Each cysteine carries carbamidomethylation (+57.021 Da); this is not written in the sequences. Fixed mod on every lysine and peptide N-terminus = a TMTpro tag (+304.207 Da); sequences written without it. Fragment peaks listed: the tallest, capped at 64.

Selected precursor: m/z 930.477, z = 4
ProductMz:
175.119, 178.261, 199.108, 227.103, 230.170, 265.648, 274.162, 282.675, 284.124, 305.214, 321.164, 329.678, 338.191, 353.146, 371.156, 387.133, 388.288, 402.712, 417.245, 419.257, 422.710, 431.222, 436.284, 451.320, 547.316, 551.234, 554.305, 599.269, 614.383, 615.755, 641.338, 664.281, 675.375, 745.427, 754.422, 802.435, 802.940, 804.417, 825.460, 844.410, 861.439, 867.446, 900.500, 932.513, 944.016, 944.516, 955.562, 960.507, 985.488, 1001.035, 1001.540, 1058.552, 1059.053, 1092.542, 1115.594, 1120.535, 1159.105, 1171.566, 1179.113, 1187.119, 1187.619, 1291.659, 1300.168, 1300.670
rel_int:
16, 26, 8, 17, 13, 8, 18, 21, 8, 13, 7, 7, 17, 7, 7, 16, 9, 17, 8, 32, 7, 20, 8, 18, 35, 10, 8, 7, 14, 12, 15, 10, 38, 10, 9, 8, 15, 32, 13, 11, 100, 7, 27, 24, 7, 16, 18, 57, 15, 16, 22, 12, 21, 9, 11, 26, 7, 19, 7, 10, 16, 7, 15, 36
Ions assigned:
mz,ion
175.119,y1
199.108,int PE-CO
227.103,int PE
284.124,int PEG
305.214,whole tag
371.156,int PEGS
387.133,int CPE
417.245,y3
419.257,b1
547.316,b2
554.305,y4
599.269,int PEGSID
641.338,y5
675.375,b3
754.422,y6
802.435,y10++
802.940,y10++ isotope
804.417,b4
825.460,y7
844.410,b5-NH3
861.439,b5
900.500,y12++
932.513,a6
944.016,y13++
960.507,b6
985.488,y8
1001.035,y14++
1001.540,y14++ isotope
1058.552,y15++
1059.053,y15++ isotope
1092.542,a7
1120.535,b7
1171.566,y9
1187.119,y18++
1187.619,y18++ isotope
1291.659,y20-NH3++
1300.168,y20++
1300.670,y20++ isotope
Proposed peptide: NQQEGVCPEGSIDNSPVKWCALSHLER (0.90)
Organism: Mus musculus; Residues whose order the peaks leave open: P8-E9, G10-I12, P16-V17, L25-E26

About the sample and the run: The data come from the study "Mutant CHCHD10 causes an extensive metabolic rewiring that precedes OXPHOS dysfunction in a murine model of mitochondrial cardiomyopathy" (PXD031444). Source species: Mus musculus. Sample conditions: material: heart. Proteolysis: trypsin. Peptides were fragmented with HCD and the spectra were recorded on Orbitrap Fusion Lumos.